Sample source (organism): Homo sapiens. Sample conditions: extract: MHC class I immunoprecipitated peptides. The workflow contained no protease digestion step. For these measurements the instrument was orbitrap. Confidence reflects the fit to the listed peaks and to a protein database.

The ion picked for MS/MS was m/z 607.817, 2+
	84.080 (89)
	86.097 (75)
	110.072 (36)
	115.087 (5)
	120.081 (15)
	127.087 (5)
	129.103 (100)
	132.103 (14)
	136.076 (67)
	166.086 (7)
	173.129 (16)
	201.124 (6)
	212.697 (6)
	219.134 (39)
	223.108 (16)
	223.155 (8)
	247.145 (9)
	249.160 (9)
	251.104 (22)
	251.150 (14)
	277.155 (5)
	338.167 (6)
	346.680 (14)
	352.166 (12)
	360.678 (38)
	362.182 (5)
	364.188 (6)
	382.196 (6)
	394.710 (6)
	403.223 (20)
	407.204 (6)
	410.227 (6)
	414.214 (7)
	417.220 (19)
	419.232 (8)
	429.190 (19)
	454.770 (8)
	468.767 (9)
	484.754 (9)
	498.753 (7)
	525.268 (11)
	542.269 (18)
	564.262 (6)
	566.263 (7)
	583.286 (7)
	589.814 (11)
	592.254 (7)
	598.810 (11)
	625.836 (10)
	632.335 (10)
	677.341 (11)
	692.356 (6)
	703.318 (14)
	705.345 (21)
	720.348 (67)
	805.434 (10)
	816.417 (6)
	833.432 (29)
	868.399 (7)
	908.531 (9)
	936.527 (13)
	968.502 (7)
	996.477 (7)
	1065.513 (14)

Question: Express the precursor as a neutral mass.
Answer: 1213.619 Da [(m/z − 1.00728) × 2].

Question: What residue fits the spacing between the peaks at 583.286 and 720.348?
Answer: The separation is 137.062, consistent with histidine (H) at residue mass 137.059.

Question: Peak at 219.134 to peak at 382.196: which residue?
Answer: The gap is 163.062, which matches tyrosine (Y), residue mass 163.063.

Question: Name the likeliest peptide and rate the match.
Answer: KYYQHLYSI (99%)

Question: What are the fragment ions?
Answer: K-NH3 immonium (84.080), L/I immonium (86.097), Y immonium (136.076), b5 (720.348), y2 (219.134), b5^2 (360.678), H immonium (110.072), b6 (833.432), internal YS (251.104), b6^2 (417.220), internal YQH (429.190), b8^2 (542.269), internal YS-CO (223.108), y1 (132.103), internal HL (251.150), b5-NH3 (703.318), b8-H2O (1065.513), b5-NH3^2 (352.166), precursor-H2O^2 (598.810), y5 (632.335), a6 (805.434), internal LY-CO (249.160), internal HL-CO (223.155), b7^2 (498.753), b4-NH3 (566.263), internal YYQH (592.254), b4 (583.286), internal HLY (414.214), y3 (382.196), a5 (692.356), y3-H2O (364.188), b6-NH3 (816.417), y2-H2O (201.124), internal LY (277.155)

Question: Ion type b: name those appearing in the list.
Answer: b4, b5, b6, b7 and b8.

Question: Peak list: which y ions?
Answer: y1, y2, y3 and y5.

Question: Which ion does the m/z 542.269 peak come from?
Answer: For m/z 542.269, the assignment is b8^2: the first 8 residues (KYYQHLYS), charge 2+.